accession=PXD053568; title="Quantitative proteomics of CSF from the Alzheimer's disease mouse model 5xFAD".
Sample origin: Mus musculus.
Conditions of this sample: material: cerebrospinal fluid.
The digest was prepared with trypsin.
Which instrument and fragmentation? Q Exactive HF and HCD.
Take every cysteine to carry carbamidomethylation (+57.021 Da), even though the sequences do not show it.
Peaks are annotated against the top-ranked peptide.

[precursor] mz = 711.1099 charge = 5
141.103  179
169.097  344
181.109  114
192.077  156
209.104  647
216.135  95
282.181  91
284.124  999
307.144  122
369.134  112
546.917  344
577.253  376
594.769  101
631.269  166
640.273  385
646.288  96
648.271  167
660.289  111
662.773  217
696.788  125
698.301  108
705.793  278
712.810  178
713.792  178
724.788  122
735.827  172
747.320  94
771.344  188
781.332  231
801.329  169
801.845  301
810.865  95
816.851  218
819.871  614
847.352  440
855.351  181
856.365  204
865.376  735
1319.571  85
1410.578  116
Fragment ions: [(307.14, "y2 +CK"), (724.79, "y12 2+"), (781.33, "y13 2+ +I"), (816.85, "y14 2+ +A"), (865.38, "y15 2+ +P"), (209.10, "b2 +AH"), (369.13, "b3 +C"), (698.30, "b6 +LSE"), (640.27, "b11 2+"), (713.79, "b12 2+ +M[Oxidation]"), (855.35, "b15 2+ +PAD"), (646.29, "y5-NH3"), (856.37, "y15-H2O 2+"), (631.27, "b11-H2O 2+"), (181.11, "a2"), (141.10, "int(PA-CO)"), (169.10, "int(PA)"), (282.18, "int(LPA)"), (284.12, "int(PAD)")]
Proposed peptide: AHCLSEVEHDTM[Oxidation]PADLPAIAADFVEDQEVCK + a calcium ion in place of two protons (+37.947 Da) (site open) (0.20) / AHCLSEVEHDTMP[Oxidation]ADLPAIAADFVEDQEVCK and a calcium ion in place of two protons (+37.947 Da), position not fixed by the fragments (0.20)